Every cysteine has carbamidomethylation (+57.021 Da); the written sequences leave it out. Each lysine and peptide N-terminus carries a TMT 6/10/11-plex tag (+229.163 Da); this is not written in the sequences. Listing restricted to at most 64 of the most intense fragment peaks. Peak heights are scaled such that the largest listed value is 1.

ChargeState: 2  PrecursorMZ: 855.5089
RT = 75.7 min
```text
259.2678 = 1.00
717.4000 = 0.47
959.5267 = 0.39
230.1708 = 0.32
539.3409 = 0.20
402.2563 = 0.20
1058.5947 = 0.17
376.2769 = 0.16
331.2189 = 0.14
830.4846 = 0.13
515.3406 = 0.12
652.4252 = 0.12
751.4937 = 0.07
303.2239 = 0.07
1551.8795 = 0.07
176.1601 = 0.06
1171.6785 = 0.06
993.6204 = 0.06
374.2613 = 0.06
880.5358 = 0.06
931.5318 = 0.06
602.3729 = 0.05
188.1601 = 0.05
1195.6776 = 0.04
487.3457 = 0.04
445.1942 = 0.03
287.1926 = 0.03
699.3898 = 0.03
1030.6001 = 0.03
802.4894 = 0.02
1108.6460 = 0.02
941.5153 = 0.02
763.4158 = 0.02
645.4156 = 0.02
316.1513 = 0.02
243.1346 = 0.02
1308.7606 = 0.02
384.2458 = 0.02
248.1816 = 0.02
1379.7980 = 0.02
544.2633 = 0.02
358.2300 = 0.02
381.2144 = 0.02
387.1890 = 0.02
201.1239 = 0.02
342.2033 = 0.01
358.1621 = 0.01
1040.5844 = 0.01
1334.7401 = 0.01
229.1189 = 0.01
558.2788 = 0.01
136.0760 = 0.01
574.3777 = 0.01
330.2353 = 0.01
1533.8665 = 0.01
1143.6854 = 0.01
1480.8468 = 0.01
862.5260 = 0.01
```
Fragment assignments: {"376.2769": "y1", "539.3409": "y2", "652.4252": "y3", "751.4937": "y4", "880.5358": "y5", "993.6204": "y6", "1108.6460": "y7", "1195.6776": "y8", "1308.7606": "y9", "1379.7980": "y10", "331.2189": "b1", "402.2563": "b2", "515.3406": "b3", "602.3729": "b4", "717.4000": "b5", "830.4846": "b6", "959.5267": "b7", "1058.5947": "b8", "1171.6785": "b9", "1334.7401": "b10", "862.5260": "y5-H2O", "384.2458": "b2-H2O", "699.3898": "b5-H2O", "941.5153": "b7-H2O", "1040.5844": "b8-H2O", "303.2239": "a1", "374.2613": "a2", "487.3457": "a3", "574.3777": "a4", "802.4894": "a6", "931.5318": "a7", "1030.6001": "a8", "1143.6854": "a9", "201.1239": "internal LS", "229.1189": "internal DI", "243.1346": "internal IE", "316.1513": "internal LSD", "342.2033": "internal IEV", "358.1621": "internal DIE", "387.1890": "internal ALSD", "445.1942": "internal SDIE", "136.0760": "Y immonium", "230.1708": "whole tag"}
Top candidate: TALSDIEVIYK (confidence 99%)
Share of listed intensity explained: 71% | Backbone bonds with an ion: 10 of 10 | From protein: Valine--tRNA ligase (valS, Q05873) | Precursor neutral mass: 1709.003 Da | Stretches of unproven order: none

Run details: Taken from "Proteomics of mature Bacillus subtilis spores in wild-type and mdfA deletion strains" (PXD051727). The sample under study is from Bacillus subtilis PY79. Sample conditions: strain: PY79; material: mature spores; extract: high pH reversed-phase peptide fraction; fraction: 4. The protease used was trypsin. The measurements were made on Orbitrap Fusion.